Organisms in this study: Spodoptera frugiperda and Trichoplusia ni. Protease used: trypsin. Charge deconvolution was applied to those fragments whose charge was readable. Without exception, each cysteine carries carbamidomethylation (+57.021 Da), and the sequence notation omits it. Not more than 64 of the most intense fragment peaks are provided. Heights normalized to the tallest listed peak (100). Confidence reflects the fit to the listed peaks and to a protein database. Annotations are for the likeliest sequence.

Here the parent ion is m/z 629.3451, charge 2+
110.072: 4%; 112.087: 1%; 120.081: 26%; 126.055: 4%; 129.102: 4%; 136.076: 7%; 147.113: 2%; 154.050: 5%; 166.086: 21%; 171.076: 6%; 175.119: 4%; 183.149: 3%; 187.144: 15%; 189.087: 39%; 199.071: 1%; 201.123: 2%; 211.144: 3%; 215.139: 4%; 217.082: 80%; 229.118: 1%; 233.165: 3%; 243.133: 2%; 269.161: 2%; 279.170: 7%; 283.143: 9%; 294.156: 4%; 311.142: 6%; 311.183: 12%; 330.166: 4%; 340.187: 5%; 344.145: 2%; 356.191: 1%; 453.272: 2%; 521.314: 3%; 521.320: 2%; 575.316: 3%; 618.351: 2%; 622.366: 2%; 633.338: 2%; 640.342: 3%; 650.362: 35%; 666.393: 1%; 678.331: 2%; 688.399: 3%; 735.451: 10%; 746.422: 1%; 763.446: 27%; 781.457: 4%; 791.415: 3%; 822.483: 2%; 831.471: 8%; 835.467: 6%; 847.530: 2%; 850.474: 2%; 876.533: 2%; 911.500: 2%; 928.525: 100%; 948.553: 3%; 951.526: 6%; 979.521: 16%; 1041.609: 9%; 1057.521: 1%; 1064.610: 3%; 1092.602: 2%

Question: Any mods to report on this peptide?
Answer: No, nothing to report.

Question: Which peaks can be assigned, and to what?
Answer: 166.086: y_1+ +F, 279.170: y_2+ +L, 618.351: y_5+ +PLE, 831.471: y_7+ +GR, 928.525: y_8+ +P, 1041.609: y_9+ +L, 521.314: y_9++, 217.082: b_2+ +SE, 330.166: b_3+ +L, 640.342: b_6+ +PGR, 850.474: b_8+ +PL, 979.521: b_9+ +E, 1092.602: b_10+ +L, 911.500: y_8-NH3+, 199.071: b_2-H2O+, 189.087: a_2+, 822.483: a_8+, 951.526: a_9+, 1064.610: a_10+, 183.149: internal-LP-CO, 211.144: internal-LP, 215.139: internal-EL-CO, 243.133: internal-EL, 311.183: internal-PGR, 340.187: internal-ELP, 453.272: internal-PLEL, 521.320: internal-PGRPL, 650.362: internal-PGRPLE, 112.087: immonium R-NH3, 120.081: immonium F

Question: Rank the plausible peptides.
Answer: SELPGRPLELF
Certainty: almost certain, 99%

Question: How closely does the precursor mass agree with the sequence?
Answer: Calculated m/z 629.3455 implies an error of -0.7 ppm.

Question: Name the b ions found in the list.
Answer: b2, b3, b6, b8, b9 and b10.